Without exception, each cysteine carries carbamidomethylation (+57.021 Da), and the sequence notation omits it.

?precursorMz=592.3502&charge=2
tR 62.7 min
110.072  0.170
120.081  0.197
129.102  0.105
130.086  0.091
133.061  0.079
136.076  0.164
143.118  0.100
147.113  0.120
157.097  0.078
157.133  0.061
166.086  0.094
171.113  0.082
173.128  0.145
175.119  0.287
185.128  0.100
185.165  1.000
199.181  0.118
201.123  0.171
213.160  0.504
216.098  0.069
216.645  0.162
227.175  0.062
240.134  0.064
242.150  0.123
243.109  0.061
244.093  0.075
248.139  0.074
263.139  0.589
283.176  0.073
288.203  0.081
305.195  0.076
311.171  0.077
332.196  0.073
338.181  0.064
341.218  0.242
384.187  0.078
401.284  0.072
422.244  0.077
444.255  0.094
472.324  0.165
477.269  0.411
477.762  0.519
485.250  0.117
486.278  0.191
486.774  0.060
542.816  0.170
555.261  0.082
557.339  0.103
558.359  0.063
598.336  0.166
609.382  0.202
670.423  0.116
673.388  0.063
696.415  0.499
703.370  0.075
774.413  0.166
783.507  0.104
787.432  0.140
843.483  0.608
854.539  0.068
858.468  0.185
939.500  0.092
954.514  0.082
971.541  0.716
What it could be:
1) VIQFSHAILR (confident, 99%)
Elemental formula: C55H90N16O13; Monoisotopic mass: 1182.6873 Da; Matched intensity: 61%; Protein match: dynamin GTPase (A0A0F7SU76); Observed mass: 1182.686 Da; Stretches of unproven order: none
Peak annotations:
ion	m/z
a2	185.165
y8	971.541
y7	843.483
y8-NH3^2	477.762
b2	213.160
y6	696.415
y8-H2O^2	477.269
y1	175.119
b3	341.218
y5	609.382
immonium F	120.081
y8^2	486.278
immonium H	110.072
y9^2	542.816
y4	472.324
internal-IQ	242.150
internal-IL-CO	199.181
internal-AI	185.128
y8-NH3	954.514
y2	288.203
y7^2	422.244
y5^2	305.195
y3	401.284
internal-IL	227.175
internal-AI-CO	157.133

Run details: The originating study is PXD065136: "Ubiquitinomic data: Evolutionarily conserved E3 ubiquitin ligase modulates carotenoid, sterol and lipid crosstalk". The sample was sourced from Phaffia rhodozyma. The sample: strain: CBS 6938; genotype: wild type; material: cells; time: 12 h culture; extract: K-ε-GG ubiquitin remnant peptide enrichment. The digestion used trypsin. Instrument: Q Exactive HF-X, HCD.